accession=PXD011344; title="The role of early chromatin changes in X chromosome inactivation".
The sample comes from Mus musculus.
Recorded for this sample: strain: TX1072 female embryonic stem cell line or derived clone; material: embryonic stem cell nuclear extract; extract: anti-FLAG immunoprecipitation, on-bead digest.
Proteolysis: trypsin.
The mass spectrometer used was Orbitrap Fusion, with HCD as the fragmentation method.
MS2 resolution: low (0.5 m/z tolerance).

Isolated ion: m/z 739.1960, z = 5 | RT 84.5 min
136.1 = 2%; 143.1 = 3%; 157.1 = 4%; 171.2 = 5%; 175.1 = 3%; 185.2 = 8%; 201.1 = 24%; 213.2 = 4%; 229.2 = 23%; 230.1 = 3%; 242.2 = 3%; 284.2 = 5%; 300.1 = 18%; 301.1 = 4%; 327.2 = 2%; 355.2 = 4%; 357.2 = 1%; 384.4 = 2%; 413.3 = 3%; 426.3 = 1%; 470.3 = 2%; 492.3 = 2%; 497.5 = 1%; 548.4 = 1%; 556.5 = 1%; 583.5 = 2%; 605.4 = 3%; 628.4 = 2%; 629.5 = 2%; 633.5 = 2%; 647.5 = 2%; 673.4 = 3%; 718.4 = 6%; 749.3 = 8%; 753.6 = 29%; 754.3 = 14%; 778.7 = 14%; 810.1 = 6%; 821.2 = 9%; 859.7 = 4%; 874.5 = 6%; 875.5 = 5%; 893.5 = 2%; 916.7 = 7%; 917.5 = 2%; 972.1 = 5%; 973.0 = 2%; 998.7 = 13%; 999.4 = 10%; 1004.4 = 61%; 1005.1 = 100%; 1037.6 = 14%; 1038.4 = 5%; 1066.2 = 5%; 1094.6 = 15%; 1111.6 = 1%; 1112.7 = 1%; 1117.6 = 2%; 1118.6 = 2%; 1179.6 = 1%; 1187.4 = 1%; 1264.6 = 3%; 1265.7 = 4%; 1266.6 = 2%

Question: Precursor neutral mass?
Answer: The neutral mass is 3690.944 Da, from (m/z − 1.00728) × 5.

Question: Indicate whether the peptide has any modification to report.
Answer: The answer is no.

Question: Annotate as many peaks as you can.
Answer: 175.1 [y1 +R], 647.5 [y5], 1004.4 [y8 +DEI], 859.7 [y14^2], 1066.2 [y18^2], 229.2 [b2 +DL], 300.1 [b3 +A], 413.3 [b4 +L], 470.3 [b5 +G], 1037.6 [b20^2], 157.1 [y1-18], 201.1 [a2]

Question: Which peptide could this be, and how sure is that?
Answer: DLALGLVPGDRLVEINGQNVENKSRDEIVEMIR, probability 98%